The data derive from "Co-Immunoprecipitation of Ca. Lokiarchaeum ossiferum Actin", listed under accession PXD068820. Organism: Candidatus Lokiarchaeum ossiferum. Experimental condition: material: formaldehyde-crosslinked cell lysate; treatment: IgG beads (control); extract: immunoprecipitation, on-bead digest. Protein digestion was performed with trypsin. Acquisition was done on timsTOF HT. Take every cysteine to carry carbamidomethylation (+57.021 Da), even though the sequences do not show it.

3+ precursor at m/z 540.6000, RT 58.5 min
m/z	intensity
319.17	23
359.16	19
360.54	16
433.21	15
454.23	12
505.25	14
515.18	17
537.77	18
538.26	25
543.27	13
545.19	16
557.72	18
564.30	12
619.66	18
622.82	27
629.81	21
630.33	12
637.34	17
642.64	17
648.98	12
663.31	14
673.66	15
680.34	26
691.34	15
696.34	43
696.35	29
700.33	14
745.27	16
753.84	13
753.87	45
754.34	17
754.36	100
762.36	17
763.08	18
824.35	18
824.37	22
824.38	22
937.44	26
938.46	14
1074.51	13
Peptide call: IDFAVHLGDFWSGR
Match confidence: secure, 99%
Mods: none | Chemical formula: C76H106N20O20 | Calculated monoisotopic mass: 1618.7892 Da | Matched intensity: 27% | Organism: Candidatus Lokiarchaeum | Measured neutral mass: 1618.778 Da | Stretches of unproven order: A4-V5, G8-F10, S12-R14
Peaks accounted for:
y(3) 319.17
int(DFAV) 433.21
y(4) 505.25
y(11) 2+ 622.82
y(12) 2+ 696.34
y(13) 2+ 753.87
y(7) 824.37
y(8) 937.44
y(9) 1074.51